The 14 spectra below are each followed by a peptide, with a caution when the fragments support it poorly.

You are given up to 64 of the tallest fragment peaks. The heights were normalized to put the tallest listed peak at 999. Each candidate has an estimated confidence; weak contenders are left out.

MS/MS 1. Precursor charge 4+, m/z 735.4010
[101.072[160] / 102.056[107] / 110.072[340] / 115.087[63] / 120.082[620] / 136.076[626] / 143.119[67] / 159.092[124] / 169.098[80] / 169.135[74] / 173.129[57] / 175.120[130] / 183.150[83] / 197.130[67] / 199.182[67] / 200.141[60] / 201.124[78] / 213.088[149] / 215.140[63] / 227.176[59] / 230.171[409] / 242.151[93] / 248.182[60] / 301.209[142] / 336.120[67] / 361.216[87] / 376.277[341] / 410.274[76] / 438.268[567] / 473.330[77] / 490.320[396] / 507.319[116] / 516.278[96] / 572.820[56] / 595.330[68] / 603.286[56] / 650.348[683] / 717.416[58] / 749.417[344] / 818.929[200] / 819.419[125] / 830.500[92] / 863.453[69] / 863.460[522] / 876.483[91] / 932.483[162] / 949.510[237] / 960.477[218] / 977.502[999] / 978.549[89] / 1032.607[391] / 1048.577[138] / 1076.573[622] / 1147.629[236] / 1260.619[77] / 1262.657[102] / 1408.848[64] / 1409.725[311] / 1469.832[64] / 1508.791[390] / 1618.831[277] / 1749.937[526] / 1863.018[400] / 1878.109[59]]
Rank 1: unknown

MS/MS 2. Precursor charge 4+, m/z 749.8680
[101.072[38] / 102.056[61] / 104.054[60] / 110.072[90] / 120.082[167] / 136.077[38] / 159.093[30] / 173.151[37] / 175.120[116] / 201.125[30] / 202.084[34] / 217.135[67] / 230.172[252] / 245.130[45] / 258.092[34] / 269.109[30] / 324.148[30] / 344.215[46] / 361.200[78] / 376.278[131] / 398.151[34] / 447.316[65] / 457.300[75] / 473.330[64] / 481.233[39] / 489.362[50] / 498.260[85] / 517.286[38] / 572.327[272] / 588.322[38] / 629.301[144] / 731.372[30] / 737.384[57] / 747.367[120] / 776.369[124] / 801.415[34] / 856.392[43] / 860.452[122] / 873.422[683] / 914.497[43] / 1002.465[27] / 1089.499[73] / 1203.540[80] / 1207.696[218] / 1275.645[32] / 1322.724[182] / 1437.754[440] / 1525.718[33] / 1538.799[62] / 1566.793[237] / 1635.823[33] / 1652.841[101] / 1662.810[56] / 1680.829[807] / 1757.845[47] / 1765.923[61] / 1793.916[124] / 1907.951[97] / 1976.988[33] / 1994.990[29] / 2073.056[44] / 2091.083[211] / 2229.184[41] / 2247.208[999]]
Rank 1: (tmt)-GGLDFMK(tmt)DDENINSQ(deam)PFMHWR
Probability correct: 99%
Mass error: +2.2 ppm; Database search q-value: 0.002; Stretches of unproven order: G1-G2, F5-K7
Peak assignments: 175.120 y1 +R | 361.200 y2 +W | 498.260 y3 +H | 629.301 y4 +M | 776.369 y5 +F | 873.422 y6 +P | 1002.465 y7 +Q(deam) | 1089.499 y8 +S | 1203.540 y9 +N | 344.215 b2 +(tmt)-GG | 457.300 b3 +L | 572.327 b4 +D | 1207.696 b7 +FMK(tmt) | 1322.724 b8 +D | 1437.754 b9 +D | 1566.793 b10 +E | 1680.829 b11 +N | 1793.916 b12 +I | 1907.951 b13 +N | 1994.990 b14 +S | 481.233 y3-17 | 856.392 y6-17 | 1976.988 b14-18 | 1538.799 a10 | 1652.841 a11 | 1765.923 a12 | 202.084 int NS | 217.135 int PF-28 | 245.130 int PF | 269.109 int MH | 324.148 int HW | 588.322 int K(tmt)DD | 102.056 imm. E | 104.054 imm. M | 110.072 imm. H | 120.082 imm. F | 159.093 imm. W | 230.172 cleaved tag

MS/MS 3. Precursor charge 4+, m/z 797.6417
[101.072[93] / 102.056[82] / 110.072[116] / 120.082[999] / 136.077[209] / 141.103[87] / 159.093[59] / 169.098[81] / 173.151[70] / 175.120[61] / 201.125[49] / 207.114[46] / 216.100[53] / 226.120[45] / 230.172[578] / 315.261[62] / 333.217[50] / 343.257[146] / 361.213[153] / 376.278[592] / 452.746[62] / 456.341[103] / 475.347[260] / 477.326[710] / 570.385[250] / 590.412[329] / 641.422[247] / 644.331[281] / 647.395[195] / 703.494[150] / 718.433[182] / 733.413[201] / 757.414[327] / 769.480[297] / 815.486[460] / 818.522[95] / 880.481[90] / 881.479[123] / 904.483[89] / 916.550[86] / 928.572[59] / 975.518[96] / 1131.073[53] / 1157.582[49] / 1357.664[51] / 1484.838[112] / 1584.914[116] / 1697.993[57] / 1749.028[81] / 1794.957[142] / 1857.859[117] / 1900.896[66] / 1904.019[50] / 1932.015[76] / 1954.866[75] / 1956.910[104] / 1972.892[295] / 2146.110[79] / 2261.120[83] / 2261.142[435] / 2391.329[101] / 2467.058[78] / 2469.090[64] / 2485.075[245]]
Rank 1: (tmt)-LINAQFSQSQESAADDYSFDLLTK(tmt) with a calcium ion in place of two protons (+37.947 Da) (unlocalised)
Probability correct: 90%
Peak assignments: 376.278 y1 +K(tmt) | 477.326 y2 +T | 590.412 y3 +L | 703.494 y4 +L | 818.522 y5 +D | 343.257 b1 +(tmt)-L | 456.341 b2 +I | 570.385 b3 +N | 641.422 b4 +A | 769.480 b5 +Q | 916.550 b6 +F | 1857.859 b15 | 1972.892 b16 +D | 2485.075 b20 | 1954.866 b16-18 | 2467.058 b20-18 | 315.261 a1 | 216.100 int SQ | 101.072 imm. Q | 120.082 imm. F | 136.077 imm. Y | 230.172 cleaved tag

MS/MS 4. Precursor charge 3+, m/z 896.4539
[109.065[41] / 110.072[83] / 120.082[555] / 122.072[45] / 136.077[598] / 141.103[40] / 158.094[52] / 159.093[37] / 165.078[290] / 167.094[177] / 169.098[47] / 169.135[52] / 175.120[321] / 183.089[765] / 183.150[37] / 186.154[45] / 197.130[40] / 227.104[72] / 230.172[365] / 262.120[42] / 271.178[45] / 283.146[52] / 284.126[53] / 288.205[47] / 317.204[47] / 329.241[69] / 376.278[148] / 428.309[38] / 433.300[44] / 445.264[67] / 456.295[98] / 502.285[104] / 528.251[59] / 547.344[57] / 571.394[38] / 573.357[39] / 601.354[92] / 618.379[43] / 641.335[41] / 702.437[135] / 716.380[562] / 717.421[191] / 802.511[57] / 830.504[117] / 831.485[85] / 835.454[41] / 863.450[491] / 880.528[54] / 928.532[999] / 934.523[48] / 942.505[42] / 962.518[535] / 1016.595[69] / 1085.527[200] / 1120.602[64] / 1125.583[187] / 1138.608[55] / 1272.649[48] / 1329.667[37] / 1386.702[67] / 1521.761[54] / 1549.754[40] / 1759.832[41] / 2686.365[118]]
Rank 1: (tmt)-SQGVDFVYFGGYH(cam)P(ox)EMGLLLR
Probability correct: 75%
Peak assignments: 175.120 y1 +R | 288.205 y2 +L | 571.394 y5 +GLL | 702.437 y6 +M | 831.485 y7 +E | 1138.608 y9 +H(cam)P(ox) | 317.204 b1 +(tmt)-S | 445.264 b2 +Q | 502.285 b3 +G | 601.354 b4 +V | 716.380 b5 +D | 863.450 b6 +F | 962.518 b7 +V | 1125.583 b8 +Y | 1272.649 b9 +F | 1329.667 b10 +G | 1386.702 b11 +G | 1549.754 b12 +Y | 158.094 y1-17 | 271.178 y2-17 | 1120.602 y9-18 | 573.357 a4 | 835.454 a6 | 934.523 a7 | 1521.761 a12 | 262.120 int FGG | 110.072 imm. H | 120.082 imm. F | 136.077 imm. Y | 230.172 cleaved tag

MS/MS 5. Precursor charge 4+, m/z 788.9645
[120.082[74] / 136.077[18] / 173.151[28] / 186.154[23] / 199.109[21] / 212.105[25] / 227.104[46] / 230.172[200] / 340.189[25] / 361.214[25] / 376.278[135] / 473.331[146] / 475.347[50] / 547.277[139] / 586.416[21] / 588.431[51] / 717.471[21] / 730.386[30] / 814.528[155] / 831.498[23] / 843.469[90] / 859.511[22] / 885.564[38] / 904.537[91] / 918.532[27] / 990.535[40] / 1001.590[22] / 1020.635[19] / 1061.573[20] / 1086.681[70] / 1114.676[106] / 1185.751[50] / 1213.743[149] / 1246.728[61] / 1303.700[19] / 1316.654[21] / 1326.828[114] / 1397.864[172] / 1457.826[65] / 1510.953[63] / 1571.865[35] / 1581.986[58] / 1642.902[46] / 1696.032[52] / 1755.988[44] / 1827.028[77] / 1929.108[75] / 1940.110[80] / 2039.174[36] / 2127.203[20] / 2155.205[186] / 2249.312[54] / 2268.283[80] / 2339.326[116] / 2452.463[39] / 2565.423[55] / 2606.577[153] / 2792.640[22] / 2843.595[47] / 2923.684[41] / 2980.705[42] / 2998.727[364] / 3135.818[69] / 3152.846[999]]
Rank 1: (tmt)-MADK(tmt)PLVLALANPNPEIAPELVK(tmt), carrying a sodium ion in place of a proton (+21.982 Da) at an undetermined site
Probability correct: 90%
Peak assignments: 376.278 y1 +K(tmt) | 475.347 y2 +V | 588.431 y3 +L | 717.471 y4 +E | 814.528 y5 +P | 885.564 y6 +A | 1246.728 y9 +PE(na)I | 1457.826 y11 +PN | 1571.865 y12 +N | 1642.902 y13 +A | 1755.988 y14 +L | 1827.028 y15 +A | 1940.110 y16 +L | 2039.174 y17 +V | 2249.312 y19 +PL | 2606.577 y20 +K(tmt) | 2792.640 y22 +AD | 361.214 b1 +(tmt)-M | 547.277 b3 +AD | 904.537 b4 +K(tmt) | 1001.590 b5 +P | 1114.676 b6 +L | 1213.743 b7 +V | 1326.828 b8 +L | 1397.864 b9 +A | 1510.953 b10 +L | 1581.986 b11 +A | 1696.032 b12 +N | 2155.205 b16 | 2268.283 b17 +I | 2339.326 b18 +A | 2565.423 b20 +PE | 1086.681 a6 | 1185.751 a7 | 2127.203 a16 | 3152.846 precursor | 199.109 int PE-28 | 212.105 int NP | 227.104 int PE | 340.189 int PEL | 230.172 cleaved tag

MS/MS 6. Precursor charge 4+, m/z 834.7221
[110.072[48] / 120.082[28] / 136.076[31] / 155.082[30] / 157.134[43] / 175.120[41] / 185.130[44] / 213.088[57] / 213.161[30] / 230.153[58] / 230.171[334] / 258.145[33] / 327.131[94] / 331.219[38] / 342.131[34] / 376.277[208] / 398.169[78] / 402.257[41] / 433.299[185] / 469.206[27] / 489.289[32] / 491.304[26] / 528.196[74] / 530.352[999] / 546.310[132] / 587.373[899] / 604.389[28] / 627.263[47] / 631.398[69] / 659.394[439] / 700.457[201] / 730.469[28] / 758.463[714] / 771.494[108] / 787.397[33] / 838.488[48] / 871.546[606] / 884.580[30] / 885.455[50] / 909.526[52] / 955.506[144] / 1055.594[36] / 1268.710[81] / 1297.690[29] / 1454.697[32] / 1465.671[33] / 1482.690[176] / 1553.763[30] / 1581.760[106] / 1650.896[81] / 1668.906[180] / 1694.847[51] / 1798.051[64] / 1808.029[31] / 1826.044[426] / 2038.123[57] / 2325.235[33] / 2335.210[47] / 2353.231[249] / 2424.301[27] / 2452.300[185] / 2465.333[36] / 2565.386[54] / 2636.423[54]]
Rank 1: (tmt)-TASGIVIPDNAAEK(tmt)PDQ(deam)GEVLAIGPGK(tmt)
Probability correct: 90%
Mass error: +0.0 ppm; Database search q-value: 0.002; Stretches of unproven order: P8-A11, A12-K14, P15-D16, Q17-E19
Peak assignments: 376.277 y1 +K(tmt) | 433.299 y2 +G | 530.352 y3 +P | 587.373 y4 +G | 700.457 y5 +I | 771.494 y6 +A | 884.580 y7 +L | 2465.333 y20 | 331.219 b1 +(tmt)-T | 402.257 b2 +A | 489.289 b3 +S | 546.310 b4 +G | 659.394 b5 +I | 758.463 b6 +V | 871.546 b7 +I | 1268.710 b11 | 1826.044 b14 +AEK(tmt) | 2038.123 b16 +PD | 2353.231 b19 +Q(deam)GE | 2452.300 b20 +V | 2565.386 b21 +L | 2636.423 b22 +A | 1808.029 b14-18 | 2335.210 b19-18 | 631.398 a5 | 730.469 a6 | 1798.051 a14 | 2325.235 a19 | 2424.301 a20 | 155.082 int GP | 157.134 int LA-28 | 185.130 int LA | 213.088 int PD | 213.161 int IV | 258.145 int SGI | 327.131 int PDN | 342.131 int PDQ(deam) | 398.169 int PDNA | 469.206 int PDNAA | 528.196 int PDQ(deam)GE | 627.263 int PDQ(deam)GEV | 230.171 cleaved tag

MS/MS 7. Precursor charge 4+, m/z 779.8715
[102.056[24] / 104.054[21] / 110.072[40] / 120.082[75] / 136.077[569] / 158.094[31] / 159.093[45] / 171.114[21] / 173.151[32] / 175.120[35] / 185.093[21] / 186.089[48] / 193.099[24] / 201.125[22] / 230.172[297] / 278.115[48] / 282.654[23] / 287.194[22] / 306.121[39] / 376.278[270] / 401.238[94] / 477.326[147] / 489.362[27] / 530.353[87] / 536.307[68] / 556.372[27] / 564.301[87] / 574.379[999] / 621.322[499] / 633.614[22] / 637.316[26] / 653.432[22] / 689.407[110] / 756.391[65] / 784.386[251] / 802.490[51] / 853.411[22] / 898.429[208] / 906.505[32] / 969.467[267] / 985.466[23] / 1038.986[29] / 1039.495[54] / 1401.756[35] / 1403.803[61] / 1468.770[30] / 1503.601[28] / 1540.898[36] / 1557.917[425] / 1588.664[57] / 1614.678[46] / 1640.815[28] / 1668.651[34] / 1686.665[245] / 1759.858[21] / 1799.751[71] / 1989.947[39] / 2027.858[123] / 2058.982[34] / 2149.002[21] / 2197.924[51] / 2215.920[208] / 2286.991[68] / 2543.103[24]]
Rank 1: (tmt)-GNYGYNAASGEYGDLVEMGVLDPTK(tmt) with a calcium ion in place of two protons (+37.947 Da); the site is not settled
Probability correct: 90%
Peak assignments: 376.278 y1 +K(tmt) | 477.326 y2 +T | 574.379 y3 +P | 689.407 y4 +D | 802.490 y5 +L | 1989.947 y16 | 1038.986 y17^2 +S | 287.194 b1 +(tmt)-G | 401.238 b2 +N | 564.301 b3 +Y | 621.322 b4 +G | 784.386 b5 +Y | 898.429 b6 +N | 969.467 b7 +A | 1686.665 b14 | 1799.751 b15 +L | 2027.858 b17 +VE | 2215.920 b19 +MG | 2543.103 b22 +VLD | 556.372 y3-18 | 2058.982 y17-18 | 1668.651 b14-18 | 2197.924 b19-18 | 536.307 a3 | 756.391 a5 | 1039.495 precursor^3 | 158.094 int NA-28 | 186.089 int NA | 278.115 int NY | 102.056 imm. E | 104.054 imm. M | 136.077 imm. Y | 230.172 cleaved tag

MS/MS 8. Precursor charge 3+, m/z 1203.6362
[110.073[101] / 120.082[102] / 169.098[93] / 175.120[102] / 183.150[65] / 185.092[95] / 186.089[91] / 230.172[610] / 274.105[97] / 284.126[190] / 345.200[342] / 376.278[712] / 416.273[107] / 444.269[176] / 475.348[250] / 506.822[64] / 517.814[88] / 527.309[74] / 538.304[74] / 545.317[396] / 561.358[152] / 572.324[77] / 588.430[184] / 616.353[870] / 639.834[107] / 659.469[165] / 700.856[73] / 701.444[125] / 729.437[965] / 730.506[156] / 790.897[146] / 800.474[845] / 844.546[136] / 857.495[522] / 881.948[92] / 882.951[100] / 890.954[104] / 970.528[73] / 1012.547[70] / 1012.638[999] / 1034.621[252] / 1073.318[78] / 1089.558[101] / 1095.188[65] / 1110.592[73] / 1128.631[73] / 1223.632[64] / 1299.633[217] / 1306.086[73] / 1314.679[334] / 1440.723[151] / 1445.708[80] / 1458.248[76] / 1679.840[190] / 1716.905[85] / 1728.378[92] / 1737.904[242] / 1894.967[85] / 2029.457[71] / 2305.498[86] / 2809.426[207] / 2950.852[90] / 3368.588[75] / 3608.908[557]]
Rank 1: (tmt)-DVTAIAGPSSEGMLVTLPADFSADPANAALVK(tmt), carrying a sodium ion in place of a proton (+21.982 Da) at an undetermined site
Probability correct: 90%
Peak assignments: 376.278 y1 +K(tmt) | 475.348 y2 +V | 588.430 y3 +L | 659.469 y4 +A | 730.506 y5 +A | 844.546 y6 +N | 1012.638 y8 +PA | 506.822 y8^2 | 1737.904 y15 | 2809.426 y26 | 1440.723 y27^2 +A | 345.200 b1 +(tmt)-D | 444.269 b2 +V | 545.317 b3 +T | 616.353 b4 +A | 729.437 b5 +I | 800.474 b6 +A | 857.495 b7 +G | 1314.679 b12 | 1445.708 b13 +M | 527.309 b3-18 | 1110.592 b10-18 | 416.273 a2 | 701.444 a5 | 3608.908 precursor | 169.098 int PA | 185.092 int PS | 186.089 int AN | 274.105 int SEG | 284.126 int ADP | 538.304 int PANAAL | 120.082 imm. F | 230.172 cleaved tag

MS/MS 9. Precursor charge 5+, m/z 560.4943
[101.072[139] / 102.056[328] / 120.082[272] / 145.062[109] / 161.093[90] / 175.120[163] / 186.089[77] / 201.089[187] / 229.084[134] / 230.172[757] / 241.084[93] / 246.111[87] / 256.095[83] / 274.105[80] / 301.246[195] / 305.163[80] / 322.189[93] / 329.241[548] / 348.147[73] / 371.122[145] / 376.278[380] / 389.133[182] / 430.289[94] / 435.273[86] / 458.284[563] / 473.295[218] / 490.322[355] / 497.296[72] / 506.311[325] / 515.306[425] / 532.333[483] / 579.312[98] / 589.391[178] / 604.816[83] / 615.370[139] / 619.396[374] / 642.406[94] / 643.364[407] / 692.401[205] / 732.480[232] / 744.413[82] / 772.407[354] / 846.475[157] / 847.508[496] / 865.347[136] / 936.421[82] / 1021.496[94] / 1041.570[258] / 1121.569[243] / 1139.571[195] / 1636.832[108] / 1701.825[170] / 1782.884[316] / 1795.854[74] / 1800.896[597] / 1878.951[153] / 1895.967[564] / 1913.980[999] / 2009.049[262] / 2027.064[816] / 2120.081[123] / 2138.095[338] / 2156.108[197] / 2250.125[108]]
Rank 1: (tmt)-VEGQELLVMREEDIMAVVNK(tmt) plus a calcium ion in place of two protons (+37.947 Da), site not determined
Probability correct: 90%
Peak assignments: 376.278 y1 +K(tmt) | 490.322 y2 +N | 589.391 y3 +V | 1701.825 y12 | 1800.896 y13 +V | 1913.980 y14 +L | 2027.064 y15 +L | 2156.108 y16 +E | 329.241 b1 +(tmt)-V | 458.284 b2 +E | 515.306 b3 +G | 643.364 b4 +Q | 772.407 b5 +E | 1795.854 b13 | 473.295 y2-17 | 1139.571 y8-17 | 1782.884 y13-18 | 1895.967 y14-18 | 2009.049 y15-18 | 2138.095 y16-18 | 497.296 b3-18 | 301.246 a1 | 430.289 a2 | 615.370 a4 | 744.413 a5 | 186.089 int GQ | 101.072 imm. Q | 102.056 imm. E | 230.172 cleaved tag

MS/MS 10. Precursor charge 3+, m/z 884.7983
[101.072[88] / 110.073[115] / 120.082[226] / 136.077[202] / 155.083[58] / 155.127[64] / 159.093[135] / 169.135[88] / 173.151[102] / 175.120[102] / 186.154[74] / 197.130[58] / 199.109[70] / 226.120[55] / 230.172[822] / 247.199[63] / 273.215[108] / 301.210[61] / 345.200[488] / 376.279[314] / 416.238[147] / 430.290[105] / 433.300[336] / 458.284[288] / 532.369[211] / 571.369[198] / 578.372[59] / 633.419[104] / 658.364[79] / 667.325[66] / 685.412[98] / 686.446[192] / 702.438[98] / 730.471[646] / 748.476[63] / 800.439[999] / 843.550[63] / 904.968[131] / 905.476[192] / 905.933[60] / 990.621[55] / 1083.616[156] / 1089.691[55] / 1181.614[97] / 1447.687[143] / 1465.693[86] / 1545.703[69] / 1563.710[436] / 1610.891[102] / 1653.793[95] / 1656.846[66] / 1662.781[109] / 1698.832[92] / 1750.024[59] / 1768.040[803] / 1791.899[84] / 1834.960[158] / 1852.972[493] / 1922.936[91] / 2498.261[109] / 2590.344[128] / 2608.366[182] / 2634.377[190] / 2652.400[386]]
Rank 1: (tmt)-DLINDPVWNNDVFLPTVGK(tmt) plus a calcium ion in place of two protons (+37.947 Da), site not determined
Probability correct: 90%
Peak assignments: 376.279 y1 +K(tmt) | 433.300 y2 +G | 532.369 y3 +V | 633.419 y4 +T | 730.471 y5 +P | 843.550 y6 +L | 990.621 y7 +F | 1089.691 y8 +V | 1656.846 y12 | 1852.972 y14 +PV | 345.200 b1 +(tmt)-D | 458.284 b2 +L | 571.369 b3 +I | 685.412 b4 +N | 800.439 b5 +D | 1563.710 b11 | 1662.781 b12 +V | 1922.936 b14 +FL | 1834.960 y14-18 | 1545.703 b11-18 | 430.290 a2 | 2652.400 precursor | 169.135 int PV-28 | 197.130 int PV | 199.109 int PT | 120.082 imm. F | 159.093 imm. W | 230.172 cleaved tag

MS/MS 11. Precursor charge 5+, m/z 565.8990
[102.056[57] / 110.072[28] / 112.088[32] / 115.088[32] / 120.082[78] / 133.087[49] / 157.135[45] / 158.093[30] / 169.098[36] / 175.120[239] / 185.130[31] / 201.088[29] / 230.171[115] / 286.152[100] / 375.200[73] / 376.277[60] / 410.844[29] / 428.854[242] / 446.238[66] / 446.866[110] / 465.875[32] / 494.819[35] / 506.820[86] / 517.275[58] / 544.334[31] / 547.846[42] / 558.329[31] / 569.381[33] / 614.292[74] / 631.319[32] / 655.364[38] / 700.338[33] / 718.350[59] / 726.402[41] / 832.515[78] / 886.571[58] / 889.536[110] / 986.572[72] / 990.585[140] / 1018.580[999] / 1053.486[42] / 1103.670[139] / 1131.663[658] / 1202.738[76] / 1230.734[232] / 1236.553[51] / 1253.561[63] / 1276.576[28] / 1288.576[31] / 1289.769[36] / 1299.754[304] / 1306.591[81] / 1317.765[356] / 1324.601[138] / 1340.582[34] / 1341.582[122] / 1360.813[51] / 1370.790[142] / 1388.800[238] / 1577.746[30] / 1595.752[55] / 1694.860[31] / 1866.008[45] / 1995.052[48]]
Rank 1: (tmt)-MNK(tmt)GELVSAIAAEAELSNAAAER with a sodium ion in place of a proton (+21.982 Da); the site is not settled
Probability correct: 90%
Peak assignments: 175.120 y1 +R | 375.200 y3 +AE | 446.238 y4 +A | 517.275 y5 +A | 631.319 y6 +N | 718.350 y7 +S | 832.515 b3 +(tmt)-MNK(tmt) | 889.536 b4 +G | 1018.580 b5 +E | 1131.663 b6 +L | 1230.734 b7 +V | 1317.765 b8 +S | 1388.800 b9 +A | 1995.052 b15 | 158.093 y1-17 | 286.152 y2-18 | 614.292 y6-17 | 700.338 y7-18 | 1236.553 y12-17 | 1577.746 y16-18 | 1299.754 b8-18 | 1370.790 b9-18 | 990.585 a5 | 1103.670 a6 | 1202.738 a7 | 1289.769 a8 | 1360.813 a9 | 157.135 int AI-28 | 185.130 int AI | 201.088 int AE | 544.334 int K(tmt)GE | 102.056 imm. E | 112.088 imm. R-17 | 230.171 cleaved tag

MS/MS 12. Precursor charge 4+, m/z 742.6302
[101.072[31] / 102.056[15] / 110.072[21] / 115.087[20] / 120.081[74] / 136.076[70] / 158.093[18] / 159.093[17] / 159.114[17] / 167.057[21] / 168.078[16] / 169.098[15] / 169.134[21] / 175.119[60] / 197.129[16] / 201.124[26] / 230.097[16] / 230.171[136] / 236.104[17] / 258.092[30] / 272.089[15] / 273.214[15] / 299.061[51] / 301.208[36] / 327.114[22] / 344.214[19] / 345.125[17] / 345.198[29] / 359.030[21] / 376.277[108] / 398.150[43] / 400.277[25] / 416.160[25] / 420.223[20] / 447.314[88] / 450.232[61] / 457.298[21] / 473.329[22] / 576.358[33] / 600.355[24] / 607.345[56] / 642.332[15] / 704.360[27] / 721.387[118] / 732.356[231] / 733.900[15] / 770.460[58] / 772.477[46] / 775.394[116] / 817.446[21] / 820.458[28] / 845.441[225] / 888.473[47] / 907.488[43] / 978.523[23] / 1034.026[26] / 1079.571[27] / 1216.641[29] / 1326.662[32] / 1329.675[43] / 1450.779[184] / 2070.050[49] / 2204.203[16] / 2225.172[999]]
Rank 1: (tmt)-NLC(cam)N(deam)IPC(cam)SALLSSDITASVNC(cam)AK(tmt)
Probability correct: 95%
Mass error: -0.0 ppm; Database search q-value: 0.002; Stretches of unproven order: C3-N4, P6-I15
Peak assignments: 376.277 y1 +K(tmt) | 447.314 y2 +A | 607.345 y3 +C(cam) | 721.387 y4 +N | 820.458 y5 +V | 907.488 y6 +S | 978.523 y7 +A | 1079.571 y8 +T | 344.214 b1 +(tmt)-N | 457.298 b2 +L | 732.356 b4 +C(cam)N(deam) | 845.441 b5 +I | 704.360 y4-17 | 817.446 a5 | 327.114 int PC(cam)S-18 | 345.125 int PC(cam)S | 416.160 int PC(cam)SA | 642.332 int PC(cam)SALL | 230.171 cleaved tag

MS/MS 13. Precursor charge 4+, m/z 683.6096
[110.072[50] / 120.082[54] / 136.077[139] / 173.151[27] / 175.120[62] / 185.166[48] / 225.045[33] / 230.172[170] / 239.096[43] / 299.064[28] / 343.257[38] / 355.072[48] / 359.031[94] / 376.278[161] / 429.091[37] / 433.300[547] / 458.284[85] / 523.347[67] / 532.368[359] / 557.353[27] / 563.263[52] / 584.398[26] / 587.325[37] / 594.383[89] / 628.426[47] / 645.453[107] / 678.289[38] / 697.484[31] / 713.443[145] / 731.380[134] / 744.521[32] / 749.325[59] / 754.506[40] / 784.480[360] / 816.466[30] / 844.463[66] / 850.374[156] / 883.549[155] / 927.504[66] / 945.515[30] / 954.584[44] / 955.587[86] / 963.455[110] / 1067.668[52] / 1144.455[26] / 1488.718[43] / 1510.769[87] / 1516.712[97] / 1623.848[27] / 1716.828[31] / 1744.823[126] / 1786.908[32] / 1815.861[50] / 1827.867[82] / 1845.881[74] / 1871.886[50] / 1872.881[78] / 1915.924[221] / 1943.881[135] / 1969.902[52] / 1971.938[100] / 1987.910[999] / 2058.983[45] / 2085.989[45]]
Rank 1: (tmt)-LDESGITYIGAEVEAGDVLVGK(tmt) + a calcium ion in place of two protons (+37.947 Da) (site open)
Probability correct: 90%
Peak assignments: 376.278 y1 +K(tmt) | 433.300 y2 +G | 532.368 y3 +V | 645.453 y4 +L | 744.521 y5 +V | 1510.769 y13 | 1623.848 y14 +I | 1786.908 y15 +Y | 343.257 b1 +(tmt)-L | 458.284 b2 +D | 587.325 b3 +E | 731.380 b5 +SG | 844.463 b6 +I | 945.515 b7 +T | 1516.712 b12 | 1744.823 b14 +VE | 1815.861 b15 +A | 1872.881 b16 +G | 1987.910 b17 +D | 628.426 y4-17 | 927.504 b7-18 | 1969.902 b17-18 | 816.466 a6 | 1488.718 a12 | 1716.828 a14 | 136.077 imm. Y | 230.172 cleaved tag

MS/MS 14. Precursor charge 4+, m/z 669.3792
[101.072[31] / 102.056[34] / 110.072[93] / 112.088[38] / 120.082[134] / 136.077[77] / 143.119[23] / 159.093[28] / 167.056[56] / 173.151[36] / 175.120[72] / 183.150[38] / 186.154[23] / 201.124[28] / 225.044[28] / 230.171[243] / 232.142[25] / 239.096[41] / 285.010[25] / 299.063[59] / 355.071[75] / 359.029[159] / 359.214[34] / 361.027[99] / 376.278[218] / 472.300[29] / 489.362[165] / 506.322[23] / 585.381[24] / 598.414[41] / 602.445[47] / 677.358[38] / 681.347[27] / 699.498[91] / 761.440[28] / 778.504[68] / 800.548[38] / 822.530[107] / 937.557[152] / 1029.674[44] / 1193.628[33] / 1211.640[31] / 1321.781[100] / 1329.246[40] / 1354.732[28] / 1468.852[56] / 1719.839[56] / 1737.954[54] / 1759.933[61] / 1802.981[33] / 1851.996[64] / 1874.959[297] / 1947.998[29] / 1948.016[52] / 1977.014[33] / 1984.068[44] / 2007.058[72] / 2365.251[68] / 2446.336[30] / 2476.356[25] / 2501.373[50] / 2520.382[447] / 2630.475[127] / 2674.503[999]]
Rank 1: (tmt)-ELLSK(tmt)YEFPGDDTPIIK(tmt) with a sodium ion in place of a proton (+21.982 Da) (unlocalised)
Probability correct: 90%
Peak assignments: 376.278 y1 +K(tmt) | 489.362 y2 +I | 602.445 y3 +I | 699.498 y4 +P | 800.548 y5 +T | 359.214 b1 +(tmt)-E | 472.300 b2 +L | 585.381 b3 +L | 1029.674 b5 +SK(tmt) | 1321.781 b7 +YE | 1468.852 b8 +F | 1759.933 b11 +PGD(na) | 1874.959 b12 +D | 2674.503 precursor | 102.056 imm. E | 120.082 imm. F | 136.077 imm. Y | 230.171 cleaved tag

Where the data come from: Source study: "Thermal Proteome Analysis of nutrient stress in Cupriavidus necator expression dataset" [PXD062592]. Sample organism: Cupriavidus necator H16. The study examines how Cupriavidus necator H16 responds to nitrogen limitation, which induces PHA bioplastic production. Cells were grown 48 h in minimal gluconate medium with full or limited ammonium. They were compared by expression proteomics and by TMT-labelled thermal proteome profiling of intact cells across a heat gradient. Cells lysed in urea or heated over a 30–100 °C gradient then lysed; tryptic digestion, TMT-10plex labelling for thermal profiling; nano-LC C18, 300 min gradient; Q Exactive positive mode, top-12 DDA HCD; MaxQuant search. The enzyme used for digestion was trypsin. Measurements were performed with Q Exactive as the instrument. Multiply charged fragments may be listed at their singly charged m/z, since the data were charge-deconvoluted.